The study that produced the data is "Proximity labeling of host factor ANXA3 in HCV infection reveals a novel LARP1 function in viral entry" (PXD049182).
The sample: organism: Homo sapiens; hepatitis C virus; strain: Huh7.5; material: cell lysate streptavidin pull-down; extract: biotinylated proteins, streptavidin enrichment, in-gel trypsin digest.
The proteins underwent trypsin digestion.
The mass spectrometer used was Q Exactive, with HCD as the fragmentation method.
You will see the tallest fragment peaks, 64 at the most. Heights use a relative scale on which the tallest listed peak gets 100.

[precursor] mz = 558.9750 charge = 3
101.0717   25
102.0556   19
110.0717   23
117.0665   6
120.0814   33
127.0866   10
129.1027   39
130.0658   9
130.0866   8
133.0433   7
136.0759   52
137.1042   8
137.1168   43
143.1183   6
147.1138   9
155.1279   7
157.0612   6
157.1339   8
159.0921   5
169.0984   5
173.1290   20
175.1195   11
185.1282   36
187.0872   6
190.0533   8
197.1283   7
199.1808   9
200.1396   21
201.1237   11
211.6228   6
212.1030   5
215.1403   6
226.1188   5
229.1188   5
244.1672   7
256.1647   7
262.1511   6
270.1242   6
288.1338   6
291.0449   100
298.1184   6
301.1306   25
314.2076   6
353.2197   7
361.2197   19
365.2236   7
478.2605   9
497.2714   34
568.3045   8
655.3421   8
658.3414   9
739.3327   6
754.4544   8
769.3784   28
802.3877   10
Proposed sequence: VK[+8.0142]AFGPGLQGGSAGSPAR[+10.0083]
Certainty: medium
Other possibilities: nothing close
Observed mass: 1673.903 Da
Assignments:
185.1282: y1
497.2714: y5
120.0814: Imm-F
769.3784: y9
101.0717: Imm-Q
655.3421: y7
568.3045: y6
256.1647: y2
353.2197: y3
211.6228: y4-H2O(2+)
212.1030: internal GPG